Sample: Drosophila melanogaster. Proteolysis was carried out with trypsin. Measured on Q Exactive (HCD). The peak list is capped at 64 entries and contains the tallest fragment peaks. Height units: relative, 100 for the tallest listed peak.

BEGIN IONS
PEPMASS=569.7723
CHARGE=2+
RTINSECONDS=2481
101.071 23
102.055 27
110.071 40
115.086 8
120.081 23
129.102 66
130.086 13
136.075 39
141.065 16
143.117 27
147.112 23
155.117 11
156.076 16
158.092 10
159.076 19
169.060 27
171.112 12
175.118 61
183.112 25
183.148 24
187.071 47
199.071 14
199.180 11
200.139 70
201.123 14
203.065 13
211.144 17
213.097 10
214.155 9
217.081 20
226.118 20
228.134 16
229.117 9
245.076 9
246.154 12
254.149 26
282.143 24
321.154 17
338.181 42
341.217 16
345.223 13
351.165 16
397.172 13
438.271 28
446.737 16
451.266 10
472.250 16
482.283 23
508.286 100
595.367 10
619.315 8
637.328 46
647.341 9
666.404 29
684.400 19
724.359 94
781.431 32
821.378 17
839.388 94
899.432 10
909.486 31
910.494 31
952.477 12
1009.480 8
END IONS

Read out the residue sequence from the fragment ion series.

From precursor m/z 569.7723 and charge 2+, the neutral mass comes to 1137.530 Da.

Start at 19.018 (water plus a proton) and follow the y series from the C-terminus:
y1 175.118: +156.100 = R
y2 338.181: +163.063 = Y
y3 451.266: +113.085 = L/I
y4 508.286: +57.020 = G
y5 637.328: +129.042 = E
y6 724.359: +87.031 = S
y7 839.388: +115.029 = D
y8 952.477: +113.089 = L/I
Going from the last y ion to the whole peptide (MH+): 186.06 = a mass that would fit W, or A + D, or E + G

What the steps support is <186.06>LDSEGLYR; they leave the rest open. L = Leu or Ile.

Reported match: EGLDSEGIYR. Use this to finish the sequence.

Gap 186.06 -> EG (186.064)
Calculated mass 1137.530 Da; observed 1137.530 Da.

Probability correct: 99%
Peak annotations: {"a1": 102.055, "imm Y": 136.075, "internal GL-CO": 143.117, "y1-NH3": 158.092, "a2": 159.076, "b2-H2O": 169.060, "internal GL": 171.112, "y1": 175.118, "b2": 187.071, "internal SE-H2O": 199.071, "internal LD-CO": 201.123, "internal DS": 203.065, "internal SE": 217.081, "internal LD": 229.117, "b3-H2O": 282.143, "y2-NH3": 321.154, "y2": 338.181, "b4-H2O": 397.172, "y3": 451.266, "y4": 508.286, "y5-H2O": 619.315, "y5": 637.328, "y6": 724.359, "y7-H2O": 821.378, "y7": 839.388, "y8": 952.477}